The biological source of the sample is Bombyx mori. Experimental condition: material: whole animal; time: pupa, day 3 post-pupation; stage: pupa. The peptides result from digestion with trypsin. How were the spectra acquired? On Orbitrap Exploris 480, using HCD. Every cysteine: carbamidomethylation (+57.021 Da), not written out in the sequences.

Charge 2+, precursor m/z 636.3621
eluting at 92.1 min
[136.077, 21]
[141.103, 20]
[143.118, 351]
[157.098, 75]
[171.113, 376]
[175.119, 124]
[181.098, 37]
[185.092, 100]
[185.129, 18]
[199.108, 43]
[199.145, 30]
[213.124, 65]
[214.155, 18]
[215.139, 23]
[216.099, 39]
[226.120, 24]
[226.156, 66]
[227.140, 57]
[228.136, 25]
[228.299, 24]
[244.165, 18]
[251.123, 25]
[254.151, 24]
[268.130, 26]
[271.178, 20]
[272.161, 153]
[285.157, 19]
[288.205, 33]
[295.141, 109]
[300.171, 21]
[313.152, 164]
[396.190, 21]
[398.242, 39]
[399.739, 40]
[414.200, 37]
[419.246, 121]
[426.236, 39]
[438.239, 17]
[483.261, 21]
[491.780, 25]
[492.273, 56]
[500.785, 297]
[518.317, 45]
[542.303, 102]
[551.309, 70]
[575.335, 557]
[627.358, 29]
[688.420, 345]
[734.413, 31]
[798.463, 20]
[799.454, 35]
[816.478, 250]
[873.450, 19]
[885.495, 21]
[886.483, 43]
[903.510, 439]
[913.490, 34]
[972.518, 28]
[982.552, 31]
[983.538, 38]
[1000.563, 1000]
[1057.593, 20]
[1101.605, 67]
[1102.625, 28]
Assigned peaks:
- 175.119: y1+
- 288.205: y2+
- 419.246: y3+
- 518.317: y4+
- 575.335: y5+
- 688.420: y6+
- 816.478: y7+
- 903.510: y8+
- 1000.563: y9+
- 500.785: y9++
- 1101.605: y10+
- 551.309: y10++
- 171.113: b2+
- 272.161: b3+
- 271.178: y2-NH3+
- 799.454: y7-NH3+
- 885.495: y8-H2O+
- 886.483: y8-NH3+
- 982.552: y9-H2O+
- 983.538: y9-NH3+
- 491.780: y9-H2O++
- 492.273: y9-NH3++
- 542.303: y10-H2O++
- 254.151: b3-H2O+
- 438.239: b5-H2O+
- 143.118: a2+
- 244.165: a3+
- 627.358: precursor-H2O++
- 157.098: internal-GV
- 181.098: internal-TP-H2O
- 185.092: internal-PS
- 199.108: internal-TP
- 215.139: internal-LT
- 216.099: internal-SQ
- 295.141: internal-PSQ-H2O
- 313.152: internal-PSQ
- 398.242: internal-QIGV
- 414.200: internal-TPSQ
- 426.236: internal-PSQI
- 483.261: internal-PSQIG
Peptide call: GLTPSQIGVMLR - firm, 99%
Molecular formula: C55H98N16O16S; Explained intensity: 89%; Cleavages seen: 10 of 11; Protein: Small ribosomal subunit protein uS15 (RpS13, Q5UAN0); Protein positions: 44-55; Organism: Bombyx mori